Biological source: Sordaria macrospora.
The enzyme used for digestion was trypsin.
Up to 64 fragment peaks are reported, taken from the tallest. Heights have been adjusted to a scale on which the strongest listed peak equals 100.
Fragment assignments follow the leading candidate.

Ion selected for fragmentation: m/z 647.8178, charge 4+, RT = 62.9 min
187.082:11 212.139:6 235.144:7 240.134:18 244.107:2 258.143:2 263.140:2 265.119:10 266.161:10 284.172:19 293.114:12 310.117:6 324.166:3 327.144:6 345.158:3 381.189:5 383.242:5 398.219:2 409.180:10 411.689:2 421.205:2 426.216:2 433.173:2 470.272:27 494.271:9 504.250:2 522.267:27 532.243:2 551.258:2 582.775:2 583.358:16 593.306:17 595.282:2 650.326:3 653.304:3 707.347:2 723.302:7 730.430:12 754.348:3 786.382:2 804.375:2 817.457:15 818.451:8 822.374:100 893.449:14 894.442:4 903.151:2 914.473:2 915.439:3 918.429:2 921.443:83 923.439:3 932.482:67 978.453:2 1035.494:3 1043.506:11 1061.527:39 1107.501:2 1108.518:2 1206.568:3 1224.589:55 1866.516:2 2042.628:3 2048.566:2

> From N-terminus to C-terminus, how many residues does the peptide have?
The peptide has 24 residues.

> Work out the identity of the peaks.
284.172 y2 +HK, 383.242 y3 +V, 470.272 y4 +S, 583.358 y5 +I, 730.430 y6 +F, 817.457 y7 +S, 932.482 y8 +N(deam), 1061.527 y9 +E, 1224.589 y10 +Y, 409.180 b4, 522.267 b5 +I, 593.306 b6 +A, 650.326 b7 +G, 707.347 b8 +G, 822.374 b9 +D, 411.689 b9++, 921.443 b10 +V, 582.775 b12++ +WG, 266.161 y2-H2O, 914.473 y8-H2O, 1043.506 y9-H2O, 1206.568 y10-H2O, 381.189 a4, 494.271 a5, 893.449 a10, 235.144 int VY-CO, 240.134 int GTV-H2O, 244.107 int WG, 258.143 int GTV, 263.140 int VY, 265.119 int YE-CO, 293.114 int YE, 310.117 int GDH, 324.166 int SVH, 327.144 int WGT-H2O, 345.158 int WGT, 421.205 int GTVY

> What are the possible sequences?
VGDHIAGGDVWGTVYEN(deam)SFISVHK
Match probability: 0.99